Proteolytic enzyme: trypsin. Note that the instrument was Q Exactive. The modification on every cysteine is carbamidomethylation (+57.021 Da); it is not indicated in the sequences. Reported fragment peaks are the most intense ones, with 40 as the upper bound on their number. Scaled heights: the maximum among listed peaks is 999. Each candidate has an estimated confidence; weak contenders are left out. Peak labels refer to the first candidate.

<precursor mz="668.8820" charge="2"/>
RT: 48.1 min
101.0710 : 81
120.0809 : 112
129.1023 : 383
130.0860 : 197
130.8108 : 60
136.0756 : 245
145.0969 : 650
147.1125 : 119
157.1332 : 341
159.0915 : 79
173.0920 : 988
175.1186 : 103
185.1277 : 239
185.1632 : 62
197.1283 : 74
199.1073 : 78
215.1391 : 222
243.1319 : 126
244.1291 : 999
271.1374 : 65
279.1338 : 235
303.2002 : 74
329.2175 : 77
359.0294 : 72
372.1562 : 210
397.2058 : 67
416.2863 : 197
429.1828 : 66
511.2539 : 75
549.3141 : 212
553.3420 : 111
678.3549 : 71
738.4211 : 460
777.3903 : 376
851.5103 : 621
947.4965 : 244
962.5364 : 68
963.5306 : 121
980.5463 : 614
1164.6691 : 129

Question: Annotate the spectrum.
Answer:
147.1125 y1 +K
303.2002 y3 +GV
416.2863 y4 +L
553.3420 y5 +H
738.4211 y7 +AN
851.5103 y8 +L
980.5463 y9 +E
1164.6691 y11 +AL
173.0920 b2 +TA
244.1291 b3 +A
129.1023 y1-H2O
130.0860 y1-NH3
962.5364 y9-H2O
963.5306 y9-NH3
145.0969 a2
157.1332 AL-CO internal
185.1277 AL internal
215.1391 LE-CO internal
243.1319 LE internal

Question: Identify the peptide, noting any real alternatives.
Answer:
1. TAALELANHLGVK (99%)

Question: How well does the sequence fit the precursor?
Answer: Compared with the calculated m/z (668.8828), the error amounts to -1.2 ppm.